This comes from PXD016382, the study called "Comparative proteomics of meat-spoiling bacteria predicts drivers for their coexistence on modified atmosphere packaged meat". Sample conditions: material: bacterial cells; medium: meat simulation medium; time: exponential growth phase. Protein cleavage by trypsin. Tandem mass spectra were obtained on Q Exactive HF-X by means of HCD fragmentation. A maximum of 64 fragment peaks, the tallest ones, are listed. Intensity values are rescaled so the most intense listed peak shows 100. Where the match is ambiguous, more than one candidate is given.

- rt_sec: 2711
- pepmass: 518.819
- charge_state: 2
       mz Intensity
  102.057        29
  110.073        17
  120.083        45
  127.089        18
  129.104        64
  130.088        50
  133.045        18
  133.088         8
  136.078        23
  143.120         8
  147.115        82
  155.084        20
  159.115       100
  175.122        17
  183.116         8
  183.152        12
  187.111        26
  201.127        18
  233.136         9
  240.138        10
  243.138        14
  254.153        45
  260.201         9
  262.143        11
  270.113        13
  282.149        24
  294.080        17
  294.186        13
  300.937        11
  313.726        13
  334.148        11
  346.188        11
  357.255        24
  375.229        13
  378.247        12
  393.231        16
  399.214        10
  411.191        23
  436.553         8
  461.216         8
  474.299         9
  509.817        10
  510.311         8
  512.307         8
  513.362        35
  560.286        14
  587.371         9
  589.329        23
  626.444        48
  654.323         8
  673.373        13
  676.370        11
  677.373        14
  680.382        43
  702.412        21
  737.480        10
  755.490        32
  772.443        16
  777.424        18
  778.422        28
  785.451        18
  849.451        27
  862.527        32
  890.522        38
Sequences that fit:
- (-17.03)-QGIELRPIK (very strong)
Modifications: cyclisation to pyroglutamate on the N-terminus
Molecular formula: C47H81N13O13
Theoretical neutral mass: 1035.6077 Da
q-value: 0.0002
Interpreted peaks: immonium E 102.057, y1-H2O 129.104, y1-NH3 130.088, y1 147.115, a3 254.153, y2 260.201, b3 282.149, y5++ 313.726, y3 357.255, y6++ 378.247, b4 411.191, precursor-H2O++ 509.817, y4 513.362, y5 626.444, b6 680.382, y6-H2O 737.480, y6 755.490, a8 862.527, b8 890.522